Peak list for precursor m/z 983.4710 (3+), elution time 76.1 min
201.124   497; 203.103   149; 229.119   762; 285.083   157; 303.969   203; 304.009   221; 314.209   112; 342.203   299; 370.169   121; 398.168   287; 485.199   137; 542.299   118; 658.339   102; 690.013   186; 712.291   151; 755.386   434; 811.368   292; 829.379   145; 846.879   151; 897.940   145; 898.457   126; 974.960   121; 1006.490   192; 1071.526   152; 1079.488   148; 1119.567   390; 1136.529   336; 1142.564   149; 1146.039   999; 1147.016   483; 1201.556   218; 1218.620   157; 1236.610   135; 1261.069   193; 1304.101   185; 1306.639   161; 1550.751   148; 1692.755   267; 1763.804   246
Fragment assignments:
1071.526  y9
1142.564  y10 +A
1692.755  y15
846.879  y15^2
1763.804  y16 +A
1146.039  y21^2
1304.101  y24^2 +STQ
229.119  b2 +DL
342.203  b3 +L
658.339  b6 +STQ
755.386  b7 +P
1201.556  y22-NH3^2
201.124  a2
314.209  a3
Call: DLLSTQPSETLASSDNFASTQPTHSWK (high, 90%)
Modifications: none
Molecular formula: C127H194N34O47
Mass error: +2.6 ppm
Cleavages seen: 8 of 26
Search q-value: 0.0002
Source protein: Survival of motor neuron-related-splicing factor 30 (SMNDC1, Q3T045)
Neutral mass: 2947.391 Da

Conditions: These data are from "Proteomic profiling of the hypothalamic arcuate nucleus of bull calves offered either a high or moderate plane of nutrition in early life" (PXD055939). Species: Bos taurus. Recorded for this sample: material: hypothalamic arcuate nucleus. For digestion, trypsin was used. Tandem mass spectra were obtained on Q Exactive HF by means of HCD fragmentation.